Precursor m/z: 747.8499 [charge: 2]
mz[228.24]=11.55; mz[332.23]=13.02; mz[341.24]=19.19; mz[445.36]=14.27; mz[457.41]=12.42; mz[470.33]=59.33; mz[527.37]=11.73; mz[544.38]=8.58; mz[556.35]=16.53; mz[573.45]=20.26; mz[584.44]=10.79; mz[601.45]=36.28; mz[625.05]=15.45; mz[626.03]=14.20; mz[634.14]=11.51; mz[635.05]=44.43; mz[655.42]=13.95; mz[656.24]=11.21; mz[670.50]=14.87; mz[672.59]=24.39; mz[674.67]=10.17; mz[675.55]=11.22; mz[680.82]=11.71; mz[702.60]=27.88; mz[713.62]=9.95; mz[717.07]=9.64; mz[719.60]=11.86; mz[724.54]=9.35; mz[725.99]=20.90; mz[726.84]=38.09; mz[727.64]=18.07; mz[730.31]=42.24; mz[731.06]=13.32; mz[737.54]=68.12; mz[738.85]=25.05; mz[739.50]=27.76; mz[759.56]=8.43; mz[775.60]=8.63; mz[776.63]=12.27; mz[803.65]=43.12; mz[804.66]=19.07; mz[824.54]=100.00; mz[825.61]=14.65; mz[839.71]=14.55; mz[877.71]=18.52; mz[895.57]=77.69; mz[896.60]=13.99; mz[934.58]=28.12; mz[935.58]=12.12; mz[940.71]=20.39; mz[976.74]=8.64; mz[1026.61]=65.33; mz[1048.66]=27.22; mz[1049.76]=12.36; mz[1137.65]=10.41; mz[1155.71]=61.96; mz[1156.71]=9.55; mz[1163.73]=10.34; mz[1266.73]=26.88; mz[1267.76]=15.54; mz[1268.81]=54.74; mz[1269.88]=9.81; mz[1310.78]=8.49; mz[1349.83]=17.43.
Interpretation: VESMNMTEQIFR[Label:13C(6)15N(4)]
Certainty: confident, 99%
Other possibilities: none
Modifications: a heavy SILAC label on R12; Theoretical neutral mass: 1493.6882 Da; Precursor error: -2.0 ppm; Explained intensity: 22%; Backbone bonds with an ion: 9 of 11; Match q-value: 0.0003; Protein: Transcription termination/antitermination protein NusG (nusG, P0C1S3); Taxon: Staphylococcus aureus; Observed mass: 1493.685 Da
Peaks accounted for:
mz[228.24]=11.55 unknown; mz[332.23]=13.02 y(2); mz[341.24]=19.19 unknown; mz[445.36]=14.27 y(3); mz[457.41]=12.42 unknown; mz[470.33]=59.33 unknown; mz[527.37]=11.73 unknown; mz[544.38]=8.58 b(5)-NH3; mz[556.35]=16.53 unknown; mz[573.45]=20.26 y(4); mz[584.44]=10.79 unknown; mz[601.45]=36.28 unknown; mz[625.05]=15.45 unknown; mz[626.03]=14.20 unknown; mz[634.14]=11.51 y(10)++; mz[635.05]=44.43 unknown; mz[655.42]=13.95 unknown; mz[656.24]=11.21 unknown; mz[670.50]=14.87 unknown; mz[672.59]=24.39 unknown; mz[674.67]=10.17 unknown; mz[675.55]=11.22 unknown; mz[680.82]=11.71 unknown; mz[702.60]=27.88 y(5); mz[713.62]=9.95 unknown; mz[717.07]=9.64 unknown; mz[719.60]=11.86 unknown; mz[724.54]=9.35 unknown; mz[725.99]=20.90 unknown; mz[726.84]=38.09 unknown; mz[727.64]=18.07 unknown; mz[730.31]=42.24 unknown; mz[731.06]=13.32 unknown; mz[737.54]=68.12 unknown; mz[738.85]=25.05 parent-H2O++; mz[739.50]=27.76 unknown; mz[759.56]=8.43 unknown; mz[775.60]=8.63 unknown; mz[776.63]=12.27 unknown; mz[803.65]=43.12 y(6); mz[804.66]=19.07 y(6) iso1; mz[824.54]=100.00 unknown; mz[825.61]=14.65 unknown; mz[839.71]=14.55 unknown; mz[877.71]=18.52 unknown; mz[895.57]=77.69 unknown; mz[896.60]=13.99 unknown; mz[934.58]=28.12 y(7); mz[935.58]=12.12 y(7) iso1; mz[940.71]=20.39 unknown; mz[976.74]=8.64 unknown; mz[1026.61]=65.33 unknown; mz[1048.66]=27.22 y(8); mz[1049.76]=12.36 y(8) iso1; mz[1137.65]=10.41 unknown; mz[1155.71]=61.96 unknown; mz[1156.71]=9.55 unknown; mz[1163.73]=10.34 b(10); mz[1266.73]=26.88 y(10); mz[1267.76]=15.54 y(10) iso1; mz[1268.81]=54.74 unknown; mz[1269.88]=9.81 unknown; mz[1310.78]=8.49 b(11); mz[1349.83]=17.43 unknown.

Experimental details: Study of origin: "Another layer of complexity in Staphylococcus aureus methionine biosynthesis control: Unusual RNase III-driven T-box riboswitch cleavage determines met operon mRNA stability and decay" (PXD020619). The biological material was derived from Staphylococcus aureus subsp. aureus str. Newman. Digest: trypsin. Ions fragmented via CID. The fragment scans are low resolution (about ±0.5 m/z).